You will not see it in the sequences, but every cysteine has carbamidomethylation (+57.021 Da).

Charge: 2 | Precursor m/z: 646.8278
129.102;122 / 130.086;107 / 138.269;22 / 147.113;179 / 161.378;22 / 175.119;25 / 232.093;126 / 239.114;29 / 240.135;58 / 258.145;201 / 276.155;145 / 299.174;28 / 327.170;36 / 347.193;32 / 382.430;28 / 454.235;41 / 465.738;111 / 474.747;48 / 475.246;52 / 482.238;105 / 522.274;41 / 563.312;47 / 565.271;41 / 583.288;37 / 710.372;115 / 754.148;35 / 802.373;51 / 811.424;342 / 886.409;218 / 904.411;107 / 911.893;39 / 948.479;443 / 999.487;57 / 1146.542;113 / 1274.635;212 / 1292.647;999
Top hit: SGSIHTFSSIEK - confident, 99%
Mods: none | Mass error: +0.2 ppm | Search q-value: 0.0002 | From protein: FACT complex subunit SSRP1 (LOC113501845, A0A7E5WEV0) | Order not fixed by the main ion series: S1-S3
Marked peaks: 129.10: y1-H2O; 130.09: y1-NH3; 147.11: y1; 232.09: b3; 239.11: internal HT; 258.15: y2-H2O; 276.16: y2; 327.17: b4-H2O; 465.74: y8-H2O++; 474.75: y8++; 475.25: y8++ 13C; 482.24: b5; 522.27: y9-H2O++; 563.31: y5; 565.27: b6-H2O; 583.29: b6; 710.37: y6; 811.42: y7; 886.41: b9-H2O; 904.41: b9; 948.48: y8; 999.49: b10-H2O; 1146.54: b11; 1292.65: p

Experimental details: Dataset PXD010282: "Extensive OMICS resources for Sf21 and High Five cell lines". The study covers Spodoptera frugiperda and Trichoplusia ni. Conditions of this sample: strain: High Five; material: cells; extract: tryptic peptides, high pH reversed-phase prefractionated; method: MaxQuant Andromeda peak list, HCD FTMS. Proteins were subjected to digestion with trypsin. The software merged each recognised isotope cluster into one peak at charge 1.